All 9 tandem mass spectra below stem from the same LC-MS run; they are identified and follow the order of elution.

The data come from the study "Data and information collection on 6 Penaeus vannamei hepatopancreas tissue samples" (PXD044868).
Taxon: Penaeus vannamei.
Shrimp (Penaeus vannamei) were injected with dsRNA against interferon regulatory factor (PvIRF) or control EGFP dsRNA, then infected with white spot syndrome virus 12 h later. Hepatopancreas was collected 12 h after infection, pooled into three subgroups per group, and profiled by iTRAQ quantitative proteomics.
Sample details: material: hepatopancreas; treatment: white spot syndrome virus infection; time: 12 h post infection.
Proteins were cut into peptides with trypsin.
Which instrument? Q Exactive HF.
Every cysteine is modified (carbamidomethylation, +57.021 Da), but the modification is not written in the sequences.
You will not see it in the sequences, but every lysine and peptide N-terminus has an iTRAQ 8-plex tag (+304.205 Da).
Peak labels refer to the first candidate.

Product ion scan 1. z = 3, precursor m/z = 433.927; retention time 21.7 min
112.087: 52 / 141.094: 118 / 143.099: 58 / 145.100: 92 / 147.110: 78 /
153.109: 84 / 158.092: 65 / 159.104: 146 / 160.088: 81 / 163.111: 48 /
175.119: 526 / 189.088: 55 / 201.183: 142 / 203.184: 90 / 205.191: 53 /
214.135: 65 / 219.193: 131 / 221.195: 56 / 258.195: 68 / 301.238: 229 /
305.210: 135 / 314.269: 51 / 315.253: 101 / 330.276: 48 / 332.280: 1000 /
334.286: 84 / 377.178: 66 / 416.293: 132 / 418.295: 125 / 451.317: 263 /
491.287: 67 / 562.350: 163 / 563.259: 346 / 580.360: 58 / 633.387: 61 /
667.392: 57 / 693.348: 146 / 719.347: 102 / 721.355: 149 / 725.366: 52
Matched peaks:
451.317	y1
580.360	y2
667.392	y3
418.295	b1
562.350	b3
633.387	b4
305.210	tag ion
Putative IDs: {"ISGASEK": 0.90}

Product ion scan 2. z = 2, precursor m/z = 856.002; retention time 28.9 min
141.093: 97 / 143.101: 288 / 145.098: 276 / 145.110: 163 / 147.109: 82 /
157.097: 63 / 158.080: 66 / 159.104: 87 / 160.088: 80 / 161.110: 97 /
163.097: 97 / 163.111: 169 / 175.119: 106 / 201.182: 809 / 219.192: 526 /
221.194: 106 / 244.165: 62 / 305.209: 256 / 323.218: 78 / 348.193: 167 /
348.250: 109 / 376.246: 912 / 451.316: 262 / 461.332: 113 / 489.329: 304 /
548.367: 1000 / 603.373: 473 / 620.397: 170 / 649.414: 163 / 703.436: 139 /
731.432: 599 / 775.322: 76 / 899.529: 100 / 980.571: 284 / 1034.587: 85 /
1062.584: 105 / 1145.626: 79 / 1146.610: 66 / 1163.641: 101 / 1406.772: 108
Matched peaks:
451.316	y1
548.367	y2
649.414	y3
980.571	y6
376.246	b1
489.329	b2
603.373	b3
731.432	b4
899.529	b6
1062.584	b7
1163.641	b8
1145.626	b8-H2O
1146.610	b8-NH3
348.250	a1
461.332	a2
703.436	a4
1034.587	a7
305.209	tag ion
Putative IDs: {"ALNQPAYTPK": 0.99}

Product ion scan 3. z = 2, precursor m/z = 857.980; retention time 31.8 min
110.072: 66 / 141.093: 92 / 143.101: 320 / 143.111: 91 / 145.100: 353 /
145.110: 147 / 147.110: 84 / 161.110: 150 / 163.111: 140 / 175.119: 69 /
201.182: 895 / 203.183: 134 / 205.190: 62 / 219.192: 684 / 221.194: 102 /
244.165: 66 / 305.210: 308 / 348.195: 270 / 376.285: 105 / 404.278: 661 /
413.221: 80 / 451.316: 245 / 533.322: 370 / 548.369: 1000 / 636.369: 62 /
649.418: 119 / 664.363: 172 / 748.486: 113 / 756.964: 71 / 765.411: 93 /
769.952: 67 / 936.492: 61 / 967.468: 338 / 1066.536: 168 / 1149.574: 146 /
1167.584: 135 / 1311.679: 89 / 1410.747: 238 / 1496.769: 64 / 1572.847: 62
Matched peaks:
451.316	y1
548.369	y2
649.418	y3
748.486	y4
1311.679	y9
404.278	b1
533.322	b2
664.363	b3
765.411	b4
967.468	b6
1066.536	b7
1167.584	b8
1149.574	b8-H2O
376.285	a1
636.369	a3
305.210	tag ion
Putative IDs: {"VEMTSDVTPK": 0.99}

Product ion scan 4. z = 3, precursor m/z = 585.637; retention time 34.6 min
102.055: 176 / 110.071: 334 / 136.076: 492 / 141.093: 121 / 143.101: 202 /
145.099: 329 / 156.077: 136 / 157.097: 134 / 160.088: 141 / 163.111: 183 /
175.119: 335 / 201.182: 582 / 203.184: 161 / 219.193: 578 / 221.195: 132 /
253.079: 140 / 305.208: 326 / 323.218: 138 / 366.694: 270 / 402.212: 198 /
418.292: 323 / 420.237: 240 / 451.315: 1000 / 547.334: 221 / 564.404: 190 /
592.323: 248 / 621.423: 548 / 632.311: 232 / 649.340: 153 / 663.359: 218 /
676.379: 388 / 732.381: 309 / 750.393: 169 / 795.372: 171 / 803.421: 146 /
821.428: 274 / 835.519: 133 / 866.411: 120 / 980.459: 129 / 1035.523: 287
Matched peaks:
175.119	y1
632.311	y5
795.372	y6
866.411	y7
980.459	y8
418.292	b1
547.334	b2
676.379	b3
102.055	immonium E
136.076	immonium Y
Putative IDs: {"LEEVNAYNQTNR": 0.99}
Probable second peptide in the scan: DTAASAVDVGLK [z=3] - y1 451.315, y2 564.404, b3 592.323, y3 621.423, b4 663.359, b5 750.393, b6 821.428, y5 835.519, b8 1035.523

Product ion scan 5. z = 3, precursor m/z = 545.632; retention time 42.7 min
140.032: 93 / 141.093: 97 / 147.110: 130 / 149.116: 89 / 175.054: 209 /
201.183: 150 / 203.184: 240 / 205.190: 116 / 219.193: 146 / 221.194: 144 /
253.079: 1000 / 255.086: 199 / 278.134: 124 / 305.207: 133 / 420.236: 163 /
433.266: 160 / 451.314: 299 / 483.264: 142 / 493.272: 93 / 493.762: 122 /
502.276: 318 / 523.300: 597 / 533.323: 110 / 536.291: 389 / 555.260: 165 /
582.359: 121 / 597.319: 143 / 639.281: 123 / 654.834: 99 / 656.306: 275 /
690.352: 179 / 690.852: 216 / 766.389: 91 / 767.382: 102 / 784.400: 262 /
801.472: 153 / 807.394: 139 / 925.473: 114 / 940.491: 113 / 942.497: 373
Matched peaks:
451.314	y1
582.359	y2
420.236	b1
533.323	b2
807.394	b4
Putative IDs: {"DLCNVFMK": 0.90}

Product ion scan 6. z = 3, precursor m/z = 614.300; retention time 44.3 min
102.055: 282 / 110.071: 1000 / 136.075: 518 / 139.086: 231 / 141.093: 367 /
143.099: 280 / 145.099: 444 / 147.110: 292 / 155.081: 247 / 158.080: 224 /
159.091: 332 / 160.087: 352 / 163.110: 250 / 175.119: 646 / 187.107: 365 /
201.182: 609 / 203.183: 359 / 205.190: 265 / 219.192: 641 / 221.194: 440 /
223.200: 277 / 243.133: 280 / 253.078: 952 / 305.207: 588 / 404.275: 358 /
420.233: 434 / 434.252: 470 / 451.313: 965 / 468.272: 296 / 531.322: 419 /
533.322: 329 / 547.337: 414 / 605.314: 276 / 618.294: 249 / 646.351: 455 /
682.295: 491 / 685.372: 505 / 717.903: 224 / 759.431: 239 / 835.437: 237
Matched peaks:
175.119	y1
531.322	y5
646.351	y6
759.431	y7
420.233	b1
682.295	b3
Putative IDs: {"DM[Oxidation]DLDGDLDALTAR": 0.90}

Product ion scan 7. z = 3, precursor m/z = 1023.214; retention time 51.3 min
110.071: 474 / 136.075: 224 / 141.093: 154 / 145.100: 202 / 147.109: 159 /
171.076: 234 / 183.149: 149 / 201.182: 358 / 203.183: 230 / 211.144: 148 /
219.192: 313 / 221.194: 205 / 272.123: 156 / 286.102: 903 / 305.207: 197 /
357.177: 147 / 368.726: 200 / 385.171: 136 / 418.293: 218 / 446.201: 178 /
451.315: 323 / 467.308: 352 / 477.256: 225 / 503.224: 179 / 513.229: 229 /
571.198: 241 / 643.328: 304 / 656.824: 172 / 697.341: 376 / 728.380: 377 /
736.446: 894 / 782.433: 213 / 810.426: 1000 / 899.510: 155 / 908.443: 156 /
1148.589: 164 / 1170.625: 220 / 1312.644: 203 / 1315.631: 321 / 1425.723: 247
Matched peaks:
451.315	y1
418.293	b1
1148.589	b7
643.328	b8^2
728.380	b10^2
110.071	immonium H
136.075	immonium Y
Putative IDs: {"LMNLDQEHLGIPETDYACVIK": 0.90}

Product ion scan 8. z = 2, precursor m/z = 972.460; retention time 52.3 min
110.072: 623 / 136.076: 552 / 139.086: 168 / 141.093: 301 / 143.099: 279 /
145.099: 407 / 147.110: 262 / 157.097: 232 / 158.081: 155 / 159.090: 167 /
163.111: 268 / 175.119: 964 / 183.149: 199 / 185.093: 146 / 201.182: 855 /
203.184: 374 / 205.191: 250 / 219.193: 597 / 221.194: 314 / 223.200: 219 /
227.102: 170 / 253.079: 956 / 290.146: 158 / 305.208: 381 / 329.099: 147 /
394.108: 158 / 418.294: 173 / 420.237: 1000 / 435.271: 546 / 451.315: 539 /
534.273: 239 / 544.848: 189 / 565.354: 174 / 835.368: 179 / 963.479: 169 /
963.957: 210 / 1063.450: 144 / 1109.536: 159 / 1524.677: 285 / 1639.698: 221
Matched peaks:
175.119	y1
435.271	y3
1109.536	y9
1524.677	y14
420.237	b1
534.273	b3
835.368	b6
1063.450	b8
1639.698	b13-NH3
963.957	p-NH3^2
Putative IDs: {"DGGGEDNNMLSDFLR": 0.90}

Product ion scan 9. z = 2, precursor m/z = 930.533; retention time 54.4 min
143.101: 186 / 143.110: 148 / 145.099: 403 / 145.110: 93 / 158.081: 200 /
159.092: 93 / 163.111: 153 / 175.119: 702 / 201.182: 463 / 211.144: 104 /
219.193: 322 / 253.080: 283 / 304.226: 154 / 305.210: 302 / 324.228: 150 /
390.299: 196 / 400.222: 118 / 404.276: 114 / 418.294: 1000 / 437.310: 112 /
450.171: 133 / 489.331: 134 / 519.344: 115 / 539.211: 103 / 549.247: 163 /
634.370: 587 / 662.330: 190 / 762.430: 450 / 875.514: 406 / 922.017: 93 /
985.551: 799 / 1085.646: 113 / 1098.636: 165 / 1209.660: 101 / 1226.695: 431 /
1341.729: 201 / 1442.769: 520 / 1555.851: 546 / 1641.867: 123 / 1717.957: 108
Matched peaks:
175.119	y1
549.247	y4
662.330	y5
985.551	y8
1098.636	y9
1226.695	y10
1341.729	y11
1442.769	y12
418.294	b1
519.344	b2
634.370	b3
762.430	b4
875.514	b5
1085.646	b7
1209.660	y10-NH3
390.299	a1
922.017	p-NH3^2
211.144	int LP
324.228	int LPL
437.310	int LPLI
Putative IDs: {"LTDQLPLIIVCDR": 0.99}